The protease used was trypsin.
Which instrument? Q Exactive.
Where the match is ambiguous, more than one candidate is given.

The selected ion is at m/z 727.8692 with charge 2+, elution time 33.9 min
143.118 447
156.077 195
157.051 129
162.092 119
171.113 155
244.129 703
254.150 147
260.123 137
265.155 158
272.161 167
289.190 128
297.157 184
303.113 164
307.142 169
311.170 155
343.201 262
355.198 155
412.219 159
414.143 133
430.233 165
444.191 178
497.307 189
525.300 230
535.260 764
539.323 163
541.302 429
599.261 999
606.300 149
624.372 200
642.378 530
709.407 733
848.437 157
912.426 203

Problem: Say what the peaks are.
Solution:
  156.077 y(1)
  303.113 y(2)
  599.261 y(5)
  912.426 y(8)
  171.113 b(2)
  272.161 b(3)
  430.233 b(5)
  414.143 y(3)-NH3
  535.260 y(5)-CH4SO
  606.300 y(6)-CH4SO
  254.150 b(3)-H2O
  311.170 b(4)-H2O
  412.219 b(5)-H2O
  525.300 b(6)-H2O
  143.118 a(2)
  260.123 internal TGT
  297.157 internal PAQ
  444.191 internal PAQM(ox)

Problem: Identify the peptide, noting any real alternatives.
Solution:
1. GLTGTLIEAPAQM(ox)H | 0.99

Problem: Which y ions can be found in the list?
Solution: y1, y2, y5 and y8.

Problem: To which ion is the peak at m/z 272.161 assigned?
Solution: m/z 272.161 = b(3); the first 3 residues (GLT), charge 1+.